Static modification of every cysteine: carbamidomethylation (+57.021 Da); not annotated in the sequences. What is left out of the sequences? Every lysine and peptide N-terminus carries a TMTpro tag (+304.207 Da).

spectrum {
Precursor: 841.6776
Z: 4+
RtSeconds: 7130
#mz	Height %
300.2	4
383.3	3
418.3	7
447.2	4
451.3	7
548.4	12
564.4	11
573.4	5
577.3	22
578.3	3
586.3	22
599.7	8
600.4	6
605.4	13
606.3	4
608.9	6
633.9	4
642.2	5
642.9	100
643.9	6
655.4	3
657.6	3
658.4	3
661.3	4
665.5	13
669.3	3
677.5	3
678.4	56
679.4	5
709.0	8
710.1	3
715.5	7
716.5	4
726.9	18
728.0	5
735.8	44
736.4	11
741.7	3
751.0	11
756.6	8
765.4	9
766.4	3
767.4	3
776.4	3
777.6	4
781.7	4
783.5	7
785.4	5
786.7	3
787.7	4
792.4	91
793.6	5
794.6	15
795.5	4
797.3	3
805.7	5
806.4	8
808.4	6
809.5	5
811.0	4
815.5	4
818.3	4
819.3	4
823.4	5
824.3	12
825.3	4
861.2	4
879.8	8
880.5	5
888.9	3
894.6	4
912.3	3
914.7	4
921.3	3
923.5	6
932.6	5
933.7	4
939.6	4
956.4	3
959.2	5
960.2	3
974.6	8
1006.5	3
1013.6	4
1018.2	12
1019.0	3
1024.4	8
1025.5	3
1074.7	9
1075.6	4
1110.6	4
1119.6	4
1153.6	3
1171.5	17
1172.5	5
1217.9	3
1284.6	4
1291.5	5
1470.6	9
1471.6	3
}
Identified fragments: y1 451.3, y2 548.4, y3 605.4, y4 765.4, y6 1013.6, y11++ 751.0, y12++ 794.6, y15++ 974.6, y16++ 1018.2, y17++ 1074.7, y19++ 1153.6, b1 418.3, b5 815.5, b10++ 665.5, b11++ 709.0, y3 M+1 606.3, y4 M+1 766.4
Best match: LPSNVDQSALSCSLSADGMLTFCGPK
Conf.: 0.90
Elemental formula: C131[13C]14H237N33[15N]4O47S3
Mass error: +0.2 ppm
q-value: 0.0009
Source protein: Alpha-crystallin A chain (CRYAA, P02489)
Residues whose order the peaks leave open: P2-V5, D6-Q7, S8-A9, C12-L14, A16-L20, T21-F22

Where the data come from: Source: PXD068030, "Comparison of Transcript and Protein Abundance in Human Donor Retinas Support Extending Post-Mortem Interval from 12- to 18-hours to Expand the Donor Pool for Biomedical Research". Sampled organism(s): Homo sapiens. Experimental condition: material: retina (macular punch inferior to fovea); mixed in multiplex: post-mortem interval 12 h and 18 h, 7 donors; fraction: high pH fraction 30% acetonitrile. Protease for the digest: trypsin. Spectra were acquired by CID fragmentation; the instrument was Orbitrap Eclipse. Expect fragment mass errors of up to 0.5 m/z.